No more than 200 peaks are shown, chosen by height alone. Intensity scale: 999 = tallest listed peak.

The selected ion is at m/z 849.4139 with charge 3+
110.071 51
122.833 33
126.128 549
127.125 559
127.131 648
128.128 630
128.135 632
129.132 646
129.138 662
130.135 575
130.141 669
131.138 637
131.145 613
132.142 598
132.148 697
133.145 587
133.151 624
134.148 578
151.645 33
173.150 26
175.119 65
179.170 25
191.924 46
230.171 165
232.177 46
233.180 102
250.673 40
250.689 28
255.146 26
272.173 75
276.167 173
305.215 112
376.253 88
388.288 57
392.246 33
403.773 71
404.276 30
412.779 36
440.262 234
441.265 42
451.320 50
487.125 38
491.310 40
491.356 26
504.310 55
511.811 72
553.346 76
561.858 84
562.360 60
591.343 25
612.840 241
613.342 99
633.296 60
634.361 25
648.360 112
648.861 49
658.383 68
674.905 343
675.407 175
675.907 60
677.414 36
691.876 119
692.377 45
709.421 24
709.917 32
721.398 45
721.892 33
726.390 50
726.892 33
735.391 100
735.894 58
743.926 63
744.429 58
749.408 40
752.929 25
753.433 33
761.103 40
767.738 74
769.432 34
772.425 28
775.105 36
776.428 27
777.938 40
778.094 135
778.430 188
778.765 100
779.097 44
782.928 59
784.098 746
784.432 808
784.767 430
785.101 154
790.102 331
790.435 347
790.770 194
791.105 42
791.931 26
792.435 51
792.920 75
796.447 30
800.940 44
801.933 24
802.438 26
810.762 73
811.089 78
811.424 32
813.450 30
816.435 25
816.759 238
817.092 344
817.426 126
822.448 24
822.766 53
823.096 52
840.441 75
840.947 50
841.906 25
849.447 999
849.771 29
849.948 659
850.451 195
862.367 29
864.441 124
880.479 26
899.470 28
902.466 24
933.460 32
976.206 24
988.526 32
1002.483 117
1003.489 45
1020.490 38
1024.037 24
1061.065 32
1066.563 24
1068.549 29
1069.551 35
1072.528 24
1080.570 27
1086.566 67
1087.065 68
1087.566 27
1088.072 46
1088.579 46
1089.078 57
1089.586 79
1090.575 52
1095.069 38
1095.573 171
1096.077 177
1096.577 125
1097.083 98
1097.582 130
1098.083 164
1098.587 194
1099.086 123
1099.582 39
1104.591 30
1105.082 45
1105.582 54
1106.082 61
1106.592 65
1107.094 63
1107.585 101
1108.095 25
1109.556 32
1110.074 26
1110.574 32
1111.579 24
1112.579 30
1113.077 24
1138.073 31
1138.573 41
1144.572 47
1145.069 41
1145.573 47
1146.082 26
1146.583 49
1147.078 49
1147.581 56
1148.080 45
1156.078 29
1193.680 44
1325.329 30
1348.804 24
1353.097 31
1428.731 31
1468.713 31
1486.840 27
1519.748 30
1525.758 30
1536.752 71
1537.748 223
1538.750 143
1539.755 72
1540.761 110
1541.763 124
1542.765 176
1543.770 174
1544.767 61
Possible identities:
  (tmtpro)-AQSGTDS(ph)S(ph)PEHK(tmtpro)IPAPR: 99%
Precursor mass error: -1.0 ppm | Matched intensity: 48% | Bond coverage: 12 of 16 | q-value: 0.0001 | Protein's organism: Mus musculus | Observed mass: 2545.220 Da | Residues whose order the peaks leave open: P9-E10, H11-K12, P14-A15
Labelled peaks:
  175.119 y1
  272.173 y2
  440.262 y4
  553.346 y5
  561.858 y7++
  1348.804 y9
  674.905 y9++
  841.906 y11++
  376.253 b1
  504.310 b2
  591.343 b3
  648.360 b4
  749.408 b5
  864.441 b6
  255.146 y2-NH3
  709.421 y10-H3PO4++
  792.920 y11-H3PO4++
  933.460 b7-H3PO4
  816.759 precursor-H3PO4+++
  110.071 imm(H)
  305.215 cleaved tag
  126.128 reporter
  127.125 reporter
  127.131 reporter
  128.128 reporter
  128.135 reporter
  129.132 reporter
  129.138 reporter
  130.135 reporter
  130.141 reporter
  131.138 reporter
  131.145 reporter
  132.142 reporter
  132.148 reporter
  133.145 reporter
  133.151 reporter
  134.148 reporter
  441.265 y4 M+1
  562.360 y7++ M+1
  675.407 y9++ M+1
  675.907 y9++ M+2
  709.917 y10-H3PO4++ M+1
  817.092 precursor-H3PO4+++ M+1
  817.426 precursor-H3PO4+++ M+2

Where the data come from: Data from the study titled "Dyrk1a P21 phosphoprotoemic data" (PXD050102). The biological source of the sample is Mus musculus. Protein digestion was performed with trypsin. Tandem mass spectra were obtained on Orbitrap Fusion by means of HCD fragmentation.